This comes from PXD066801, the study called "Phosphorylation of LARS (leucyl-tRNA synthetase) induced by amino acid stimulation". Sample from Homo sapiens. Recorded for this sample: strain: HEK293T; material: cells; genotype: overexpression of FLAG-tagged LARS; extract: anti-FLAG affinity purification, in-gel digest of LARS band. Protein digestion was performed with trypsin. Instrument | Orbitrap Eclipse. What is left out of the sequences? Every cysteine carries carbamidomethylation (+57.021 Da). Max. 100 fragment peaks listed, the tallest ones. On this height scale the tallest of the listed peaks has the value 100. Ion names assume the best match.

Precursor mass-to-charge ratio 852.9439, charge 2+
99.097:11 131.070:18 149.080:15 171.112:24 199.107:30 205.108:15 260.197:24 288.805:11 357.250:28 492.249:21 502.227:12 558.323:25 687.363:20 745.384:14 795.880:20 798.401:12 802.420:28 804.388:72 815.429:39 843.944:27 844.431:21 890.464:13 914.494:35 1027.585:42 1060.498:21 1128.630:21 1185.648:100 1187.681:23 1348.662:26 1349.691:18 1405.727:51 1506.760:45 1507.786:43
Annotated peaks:
- y2, 260.197
- y3, 357.250
- y6, 558.323
- y7, 687.363
- y8, 815.429
- y9, 914.494
- y10, 1027.585
- y11, 1128.630
- y12, 1185.648
- y14, 1405.727
- y15, 1506.760
- y16^2, 802.420
- b2, 199.107
- b9, 890.464
- b14, 1348.662
- y8-NH3, 798.401
- y15-NH3^2, 745.384
- b5-H2O, 502.227
- a2, 171.112
- prec-H2O^2, 843.944
- prec-NH3^2, 844.431
Assignment: TPTGYGTLVQEGGSPIK
Probability correct: 0.99
Calculated mass: 1703.8730 Da; Precursor mass error: +0.1 ppm; Explained intensity: 69%; Backbone bonds with an ion: 12 of 16; Stretches of unproven order: G4-Y5, G12-S14, I16-K17